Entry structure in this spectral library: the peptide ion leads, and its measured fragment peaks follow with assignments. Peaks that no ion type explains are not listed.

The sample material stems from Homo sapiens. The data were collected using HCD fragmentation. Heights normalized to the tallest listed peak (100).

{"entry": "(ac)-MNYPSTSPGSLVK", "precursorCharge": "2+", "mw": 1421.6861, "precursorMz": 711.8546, "mz": [129.103, 136.076, 146.064, 147.113, 174.059, 185.093, 242.116, 246.181, 250.120, 278.115, 288.103, 355.201, 359.269, 373.174, 423.172, 428.292, 451.167, 454.268, 486.773, 568.306, 600.374, 687.409, 788.454, 875.486, 954.531, 972.541, 1135.600], "RelativeIntensity": [1, 9, 13, 2, 34, 4, 2, 1, 17, 1, 58, 1, 2, 1, 8, 2, 8, 4, 13, 6, 22, 8, 6, 15, 6, 100, 5], "ion": ["y1-H2O", "imm Y", "a1", "y1", "b1", "int(PS)", "int(SPG)", "y2", "int(NY-CO)", "int(NY)", "b2", "int(PGSL)", "y3", "int(PSTS)", "a3", "y4-H2O", "b3", "int(PGSLV)", "y10 2+", "y11 2+", "y6", "y7", "y8", "y9", "y10-H2O", "y10", "y11"]}
Posterior probability: 99%